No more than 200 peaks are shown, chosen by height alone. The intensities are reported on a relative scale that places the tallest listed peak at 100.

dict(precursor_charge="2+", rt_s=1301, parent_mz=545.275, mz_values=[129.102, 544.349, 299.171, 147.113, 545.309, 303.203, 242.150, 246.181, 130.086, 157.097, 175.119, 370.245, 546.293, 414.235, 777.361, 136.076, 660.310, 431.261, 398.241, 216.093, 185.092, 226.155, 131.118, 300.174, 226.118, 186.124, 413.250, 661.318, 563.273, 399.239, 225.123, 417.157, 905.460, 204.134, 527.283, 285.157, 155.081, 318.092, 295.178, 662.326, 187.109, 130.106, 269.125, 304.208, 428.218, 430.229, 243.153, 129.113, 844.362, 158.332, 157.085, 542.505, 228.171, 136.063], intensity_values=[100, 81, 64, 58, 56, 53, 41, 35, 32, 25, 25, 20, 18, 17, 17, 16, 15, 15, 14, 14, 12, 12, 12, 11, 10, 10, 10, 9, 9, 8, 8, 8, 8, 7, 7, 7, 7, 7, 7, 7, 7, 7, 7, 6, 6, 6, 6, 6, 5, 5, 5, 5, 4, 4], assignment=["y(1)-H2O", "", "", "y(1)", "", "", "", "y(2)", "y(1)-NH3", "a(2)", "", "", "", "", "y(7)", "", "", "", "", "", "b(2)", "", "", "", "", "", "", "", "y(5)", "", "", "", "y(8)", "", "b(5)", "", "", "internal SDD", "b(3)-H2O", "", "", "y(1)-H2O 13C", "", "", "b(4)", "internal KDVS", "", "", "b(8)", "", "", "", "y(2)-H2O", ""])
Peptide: SPKDVSDDVK 99%
Modified residues: none | Formula: C45H76N12O19 | Monoisotopic mass: 1088.5350 Da | Share of listed intensity explained: 36% | Cleavages seen: 6 of 9 | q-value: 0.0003 | Order not fixed by the main ion series: S1-P2, S6-D8

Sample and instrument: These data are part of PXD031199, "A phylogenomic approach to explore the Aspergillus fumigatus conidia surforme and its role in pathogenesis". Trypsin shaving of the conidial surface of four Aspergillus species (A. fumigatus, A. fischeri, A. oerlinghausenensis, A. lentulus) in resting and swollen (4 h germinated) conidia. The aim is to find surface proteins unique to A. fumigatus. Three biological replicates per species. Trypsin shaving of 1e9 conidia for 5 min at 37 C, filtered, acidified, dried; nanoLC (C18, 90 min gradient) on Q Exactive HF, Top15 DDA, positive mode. The sample: material: conidial surface peptides (trypsin shaving); medium: potato dextrose agar. Peptides were produced with trypsin as the protease. Instrument: Q Exactive HF.